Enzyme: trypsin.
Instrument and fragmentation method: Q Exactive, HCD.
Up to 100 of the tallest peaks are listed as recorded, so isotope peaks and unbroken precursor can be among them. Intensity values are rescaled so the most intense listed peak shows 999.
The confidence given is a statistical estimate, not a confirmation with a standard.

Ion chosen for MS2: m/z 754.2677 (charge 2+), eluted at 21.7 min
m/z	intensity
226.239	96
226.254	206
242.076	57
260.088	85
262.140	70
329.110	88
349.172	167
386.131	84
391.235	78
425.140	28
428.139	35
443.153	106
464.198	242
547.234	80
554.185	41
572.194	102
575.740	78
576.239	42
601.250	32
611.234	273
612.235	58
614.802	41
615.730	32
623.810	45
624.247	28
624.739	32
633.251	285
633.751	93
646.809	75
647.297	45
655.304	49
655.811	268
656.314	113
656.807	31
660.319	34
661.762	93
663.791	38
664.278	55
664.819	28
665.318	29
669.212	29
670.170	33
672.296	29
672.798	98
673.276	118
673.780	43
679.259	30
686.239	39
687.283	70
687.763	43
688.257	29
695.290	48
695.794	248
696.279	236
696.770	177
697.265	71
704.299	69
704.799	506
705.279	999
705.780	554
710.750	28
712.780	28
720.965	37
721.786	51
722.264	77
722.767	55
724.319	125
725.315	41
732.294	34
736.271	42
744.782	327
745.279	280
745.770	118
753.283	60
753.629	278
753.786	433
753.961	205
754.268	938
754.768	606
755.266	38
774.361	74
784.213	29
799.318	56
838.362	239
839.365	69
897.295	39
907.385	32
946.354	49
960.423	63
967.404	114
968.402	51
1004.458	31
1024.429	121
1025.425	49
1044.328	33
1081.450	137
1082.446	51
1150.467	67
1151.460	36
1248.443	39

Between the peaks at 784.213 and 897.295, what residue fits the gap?
Subtraction gives 113.082, which matches the residue mass of leucine or isoleucine (L/I) (113.084).

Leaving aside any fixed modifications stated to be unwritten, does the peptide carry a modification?
Yes, the following: phosphorylation on S4 and oxidation on M10.

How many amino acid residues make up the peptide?
14 residues long.

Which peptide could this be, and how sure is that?
SGDS[+79.9663]GGENLM[+15.9949]DSDK
Match confidence: 99%
Also possible: none

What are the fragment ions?
p-H3PO4++ = 705.279, p++ = 754.268, p++ 13C = 754.768, p-H3PO4++ 13C = 705.780, y12-H3PO4++ = 633.251, y5 = 611.234, y4 = 464.198, y7 = 838.362, y3 = 349.172, y10 = 1081.450, y6 = 724.319, y9 = 1024.429, y8 = 967.404, b6-H3PO4 = 443.153, b7-H3PO4 = 572.194, y13-H3PO4++ = 661.762, y12-H3PO4++ 13C = 633.751, b4-H3PO4 = 329.110, b3 = 260.088, b5-H3PO4 = 386.131, y5-CH4SO = 547.234, y11-H3PO4++ = 575.740, p-CH4SO++ = 722.264, y7-CH4SO = 774.361, y2 = 262.140, y7 13C = 839.365, y11-H3PO4 = 1150.467, y9-CH4SO = 960.423, y5 13C = 612.235, b3-H2O = 242.076, b9-H3PO4 = 799.318, p-CH4SO++ 13C = 722.767, y8 13C = 968.402, y10 13C = 1082.446, y9 13C = 1025.425, b10-H3PO4 = 946.354, y11-H3PO4++ 13C = 576.239, y11 = 1248.443, b9 = 897.295, b8-H3PO4 = 686.239, p++ 13C2 = 755.266, y11-H3PO4 13C = 1151.460, y6-CH4SO = 660.319, b7 = 670.170, b10 = 1044.328, b8 = 784.213, y13++ = 710.750

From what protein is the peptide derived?
(thale cress) hypothetical protein (AT9943_LOCUS960, A0A7G2DQ29), residues 521 to 534; number of other genes with the same peptide: 2.

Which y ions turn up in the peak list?
y2, y3, y4, y5, y6, y7, y8, y9, y10, y11 and y13.

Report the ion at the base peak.
m/z 705.279: p-H3PO4++, the whole peptide after loss of phosphoric acid.

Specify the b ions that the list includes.
b3, b7, b8, b9 and b10.